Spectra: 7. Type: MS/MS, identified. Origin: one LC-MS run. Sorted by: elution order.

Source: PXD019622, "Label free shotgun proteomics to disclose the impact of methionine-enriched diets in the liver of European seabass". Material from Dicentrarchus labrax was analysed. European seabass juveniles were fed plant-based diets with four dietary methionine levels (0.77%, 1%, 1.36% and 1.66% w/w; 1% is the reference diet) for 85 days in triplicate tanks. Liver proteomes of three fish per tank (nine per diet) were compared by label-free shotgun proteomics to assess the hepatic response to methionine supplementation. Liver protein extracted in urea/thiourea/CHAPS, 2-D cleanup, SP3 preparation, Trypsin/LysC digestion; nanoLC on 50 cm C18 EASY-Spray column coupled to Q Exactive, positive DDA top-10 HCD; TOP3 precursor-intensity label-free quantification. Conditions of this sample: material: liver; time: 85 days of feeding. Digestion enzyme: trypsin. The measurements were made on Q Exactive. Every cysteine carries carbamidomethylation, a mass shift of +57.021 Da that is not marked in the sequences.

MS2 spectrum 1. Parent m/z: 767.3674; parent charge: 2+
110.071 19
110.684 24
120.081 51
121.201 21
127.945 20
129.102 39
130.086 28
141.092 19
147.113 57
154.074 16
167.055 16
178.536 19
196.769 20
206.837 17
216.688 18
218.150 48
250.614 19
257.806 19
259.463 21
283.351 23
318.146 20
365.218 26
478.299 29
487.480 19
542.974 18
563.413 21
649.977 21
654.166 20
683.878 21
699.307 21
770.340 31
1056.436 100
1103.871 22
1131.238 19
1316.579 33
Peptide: [-17.0265]-QRESNTAGNDIFAK
Probability: 90%
Elemental formula: C64H100N20O24; Bond coverage: 6 of 13; Precursor neutral mass: 1532.720 Da
Annotated peaks: 147.113 -> y1; 218.150 -> y2; 365.218 -> y3; 478.299 -> y4; 699.307 -> b6; 770.340 -> b7; 1056.436 -> b10; 1316.579 -> b12; 129.102 -> y1-H2O; 130.086 -> y1-NH3; 120.081 -> imm F

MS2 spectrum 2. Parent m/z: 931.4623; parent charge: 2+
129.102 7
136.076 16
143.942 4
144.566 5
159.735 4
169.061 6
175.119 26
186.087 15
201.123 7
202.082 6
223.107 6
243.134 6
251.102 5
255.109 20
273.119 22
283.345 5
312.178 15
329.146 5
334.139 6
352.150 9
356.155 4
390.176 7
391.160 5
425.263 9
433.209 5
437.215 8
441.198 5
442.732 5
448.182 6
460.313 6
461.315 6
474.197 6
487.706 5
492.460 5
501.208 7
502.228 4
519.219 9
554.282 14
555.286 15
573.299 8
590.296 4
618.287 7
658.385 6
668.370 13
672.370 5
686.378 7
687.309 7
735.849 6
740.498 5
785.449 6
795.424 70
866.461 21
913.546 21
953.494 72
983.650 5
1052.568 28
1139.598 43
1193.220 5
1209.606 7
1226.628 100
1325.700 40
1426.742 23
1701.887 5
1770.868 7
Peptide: ANSYTVSSVSAPSWLHR
Probability: 99%
Elemental formula: C82H124N24O26; Bond coverage: 13 of 16; Precursor neutral mass: 1860.910 Da
Annotated peaks: 175.119 -> y1; 312.178 -> y2; 425.263 -> y3; 795.424 -> y6; 866.461 -> y7; 953.494 -> y8; 1052.568 -> y9; 1139.598 -> y10; 1226.628 -> y11; 1325.700 -> y12; 1426.742 -> y13; 186.087 -> b2; 273.119 -> b3; 1209.606 -> y11-NH3; 169.061 -> b2-NH3; 255.109 -> b3-H2O; 519.219 -> b5-H2O; 618.287 -> b6-H2O; 201.123 -> internal TV; 202.082 -> internal NS; 223.107 -> internal SY-CO; 251.102 -> internal SY; 334.139 -> internal SYT-H2O; 352.150 -> internal SYT; 136.076 -> imm Y

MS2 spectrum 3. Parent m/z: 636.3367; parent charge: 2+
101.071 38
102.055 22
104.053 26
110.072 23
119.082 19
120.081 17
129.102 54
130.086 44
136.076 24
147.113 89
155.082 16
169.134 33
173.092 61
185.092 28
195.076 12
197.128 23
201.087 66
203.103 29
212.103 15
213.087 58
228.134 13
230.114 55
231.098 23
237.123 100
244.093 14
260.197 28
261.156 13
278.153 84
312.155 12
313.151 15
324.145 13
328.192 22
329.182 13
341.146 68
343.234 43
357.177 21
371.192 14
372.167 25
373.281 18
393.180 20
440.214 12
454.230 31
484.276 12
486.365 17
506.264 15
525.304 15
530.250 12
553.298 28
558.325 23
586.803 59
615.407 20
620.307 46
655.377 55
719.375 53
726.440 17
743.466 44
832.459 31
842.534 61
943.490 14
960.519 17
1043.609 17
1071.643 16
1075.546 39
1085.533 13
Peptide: VPDQLVNLDMK
Probability: 99%
Elemental formula: C55H94N14O18S; Bond coverage: 10 of 10; Precursor neutral mass: 1270.659 Da
Annotated peaks: 147.113 -> y1; 278.153 -> y2; 393.180 -> y3; 506.264 -> y4; 620.307 -> y5; 719.375 -> y6; 832.459 -> y7; 960.519 -> y8; 1075.546 -> y9; 586.803 -> y10^2+; 197.128 -> b2; 312.155 -> b3; 440.214 -> b4; 553.298 -> b5; 129.102 -> y1-H2O; 130.086 -> y1-NH3; 943.490 -> y8-NH3; 169.134 -> a2; 525.304 -> a5; 341.146 -> internal PDQ; 357.177 -> internal DQL; 454.230 -> internal PDQL; 101.071 -> imm Q; 104.053 -> imm M
Probable co-eluting peptide: AETQVQELLLK/2 at m/z 636.36, with 201.087 -> b2; 260.197 -> y2; 373.281 -> y3; 486.365 -> y4; 615.407 -> y5; 743.466 -> y6; 842.534 -> y7; 1071.643 -> y9

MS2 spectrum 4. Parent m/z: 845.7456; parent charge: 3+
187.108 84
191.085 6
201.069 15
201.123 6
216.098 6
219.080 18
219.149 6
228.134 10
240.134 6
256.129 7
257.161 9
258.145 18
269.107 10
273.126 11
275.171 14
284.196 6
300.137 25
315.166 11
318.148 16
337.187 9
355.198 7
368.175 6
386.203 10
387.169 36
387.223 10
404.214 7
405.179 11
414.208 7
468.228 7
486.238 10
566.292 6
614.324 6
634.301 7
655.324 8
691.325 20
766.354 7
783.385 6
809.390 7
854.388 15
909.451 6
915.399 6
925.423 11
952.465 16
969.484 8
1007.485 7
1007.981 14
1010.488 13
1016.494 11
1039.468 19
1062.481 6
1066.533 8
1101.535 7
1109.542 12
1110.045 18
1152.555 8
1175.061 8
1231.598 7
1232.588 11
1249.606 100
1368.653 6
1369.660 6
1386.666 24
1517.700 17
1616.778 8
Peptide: SVMSVQSSLVMHPINAYGTEEQK
Probability: 99%
Elemental formula: C108H175N29O37S2; Bond coverage: 17 of 22; Precursor neutral mass: 2534.215 Da
Annotated peaks: 275.171 -> y2; 404.214 -> y3; 634.301 -> y5; 691.325 -> y6; 854.388 -> y7; 925.423 -> y8; 1039.468 -> y9; 1152.555 -> y10; 1249.606 -> y11; 1386.666 -> y12; 1517.700 -> y13; 1616.778 -> y14; 952.465 -> y17^2+; 1016.494 -> y18^2+; 1109.542 -> y20^2+; 1175.061 -> y21^2+; 187.108 -> b2; 318.148 -> b3; 405.179 -> b4; 257.161 -> y2-H2O; 258.145 -> y2-NH3; 386.203 -> y3-H2O; 1231.598 -> y11-H2O; 1232.588 -> y11-NH3; 1368.653 -> y12-H2O; 1007.485 -> y18-H2O^2+; 1007.981 -> y18-NH3^2+; 300.137 -> b3-H2O; 387.169 -> b4-H2O; 486.238 -> b5-H2O; 191.085 -> internal MS-CO; 201.069 -> internal MS-H2O; 201.123 -> internal SL; 216.098 -> internal QS; 219.080 -> internal MS; 228.134 -> internal VQ; 269.107 -> internal MH; 315.166 -> internal SVQ; 368.175 -> internal VMH; 387.223 -> internal SSLV; 1110.045 -> y20^2+ isotope; 1369.660 -> y12-H2O isotope

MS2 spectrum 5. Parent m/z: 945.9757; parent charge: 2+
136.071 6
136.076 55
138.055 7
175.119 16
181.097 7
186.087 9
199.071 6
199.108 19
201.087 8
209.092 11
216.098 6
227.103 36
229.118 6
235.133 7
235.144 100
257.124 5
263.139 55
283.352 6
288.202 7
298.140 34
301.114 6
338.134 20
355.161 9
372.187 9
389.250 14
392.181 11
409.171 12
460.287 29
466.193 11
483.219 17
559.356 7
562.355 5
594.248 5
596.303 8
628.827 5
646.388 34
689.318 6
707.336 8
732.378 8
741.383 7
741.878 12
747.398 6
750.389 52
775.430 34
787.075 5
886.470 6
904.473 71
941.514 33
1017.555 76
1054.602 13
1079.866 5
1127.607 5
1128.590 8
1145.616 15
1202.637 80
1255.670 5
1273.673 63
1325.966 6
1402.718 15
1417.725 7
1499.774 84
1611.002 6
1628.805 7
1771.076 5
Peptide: YVEPEAGQLEESVATLR
Probability: 99%
Elemental formula: C82H131N21O30; Bond coverage: 15 of 16; Precursor neutral mass: 1889.937 Da
Annotated peaks: 175.119 -> y1; 288.202 -> y2; 389.250 -> y3; 460.287 -> y4; 559.356 -> y5; 646.388 -> y6; 775.430 -> y7; 904.473 -> y8; 1017.555 -> y9; 1145.616 -> y10; 1202.637 -> y11; 1273.673 -> y12; 1402.718 -> y13; 1499.774 -> y14; 750.389 -> y14^2+; 1628.805 -> y15; 263.139 -> b2; 392.181 -> b3; 689.318 -> b6; 886.470 -> y8-H2O; 1127.607 -> y10-H2O; 1128.590 -> y10-NH3; 1255.670 -> y12-H2O; 628.827 -> y12-NH3^2+; 741.383 -> y14-H2O^2+; 741.878 -> y14-NH3^2+; 235.144 -> a2; 186.087 -> internal GQ; 199.108 -> internal EP-CO; 201.087 -> internal EA; 209.092 -> internal EP-H2O; 227.103 -> internal EP; 229.118 -> internal VE; 257.124 -> internal AGQ; 298.140 -> internal PEA; 355.161 -> internal PEAG; 483.219 -> internal PEAGQ; 596.303 -> internal PEAGQL; 136.076 -> imm Y

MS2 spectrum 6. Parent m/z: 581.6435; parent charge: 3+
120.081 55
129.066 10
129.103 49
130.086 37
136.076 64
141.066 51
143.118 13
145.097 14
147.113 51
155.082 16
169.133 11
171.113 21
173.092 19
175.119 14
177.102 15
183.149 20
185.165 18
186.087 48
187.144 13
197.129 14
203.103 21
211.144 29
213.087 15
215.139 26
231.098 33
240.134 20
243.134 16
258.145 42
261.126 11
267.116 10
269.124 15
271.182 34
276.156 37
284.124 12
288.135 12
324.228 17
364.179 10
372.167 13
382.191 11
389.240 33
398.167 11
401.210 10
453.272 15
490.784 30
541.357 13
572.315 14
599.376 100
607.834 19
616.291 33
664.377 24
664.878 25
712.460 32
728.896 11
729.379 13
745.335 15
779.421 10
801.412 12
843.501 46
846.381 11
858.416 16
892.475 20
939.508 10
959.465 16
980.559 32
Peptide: GGATEIAYHMIPIIEK
Probability: 99%
Elemental formula: C79H127N19O23S; Bond coverage: 12 of 15; Precursor neutral mass: 1741.909 Da
Annotated peaks: 147.113 -> y1; 276.156 -> y2; 389.240 -> y3; 599.376 -> y5; 712.460 -> y6; 843.501 -> y7; 980.559 -> y8; 490.784 -> y8^2+; 572.315 -> y9^2+; 607.834 -> y10^2+; 664.377 -> y11^2+; 728.896 -> y12^2+; 779.421 -> y13^2+; 186.087 -> b3; 129.103 -> y1-H2O; 130.086 -> y1-NH3; 258.145 -> y2-H2O; 269.124 -> b4-H2O; 398.167 -> b5-H2O; 129.066 -> internal GA; 145.097 -> internal AT-CO; 155.082 -> internal AT-H2O; 173.092 -> internal AT; 183.149 -> internal IP-CO; 203.103 -> internal TE-CO; 211.144 -> internal IP; 213.087 -> internal TE-H2O; 215.139 -> internal EI-CO; 231.098 -> internal TE; 243.134 -> internal EI; 324.228 -> internal IPI; 372.167 -> internal AYH; 382.191 -> internal HMI; 453.272 -> internal PIIE; 136.076 -> imm Y; 664.878 -> y11^2+ isotope

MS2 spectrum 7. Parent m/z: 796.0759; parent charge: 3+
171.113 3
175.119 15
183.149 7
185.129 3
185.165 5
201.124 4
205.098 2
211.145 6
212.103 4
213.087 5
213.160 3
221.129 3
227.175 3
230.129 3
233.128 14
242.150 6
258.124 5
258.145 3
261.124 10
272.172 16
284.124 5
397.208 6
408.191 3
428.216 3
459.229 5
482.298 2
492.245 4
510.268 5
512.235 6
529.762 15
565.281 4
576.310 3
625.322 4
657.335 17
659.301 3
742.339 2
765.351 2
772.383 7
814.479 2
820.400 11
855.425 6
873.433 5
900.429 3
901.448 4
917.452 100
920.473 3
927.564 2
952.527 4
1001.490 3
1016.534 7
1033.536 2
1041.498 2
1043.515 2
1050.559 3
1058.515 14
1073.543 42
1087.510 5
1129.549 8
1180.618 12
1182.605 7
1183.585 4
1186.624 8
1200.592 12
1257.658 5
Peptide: LPDALDFTQGAAIGVPYFTAYR
Probability: 98%
Elemental formula: C112H164N26O32; Bond coverage: 15 of 21; Precursor neutral mass: 2385.206 Da
Annotated peaks: 175.119 -> y1; 510.268 -> y4; 657.335 -> y5; 820.400 -> y6; 917.452 -> y7; 459.229 -> y7^2+; 1073.543 -> y9; 1186.624 -> y10; 1257.658 -> y11; 211.145 -> b2; 397.208 -> b4; 625.322 -> b6; 772.383 -> b7; 873.433 -> b8; 1001.490 -> b9; 1058.515 -> b10; 1129.549 -> b11; 1200.592 -> b12; 900.429 -> y7-NH3; 855.425 -> b8-H2O; 1041.498 -> b10-NH3; 183.149 -> a2; 171.113 -> internal IG; 185.129 -> internal AL; 213.087 -> internal PD; 233.128 -> internal PY-CO; 242.150 -> internal AIG; 261.124 -> internal PY; 284.124 -> internal PDA; 408.191 -> internal PYF; 512.235 -> internal PDALD; 659.301 -> internal PDALDF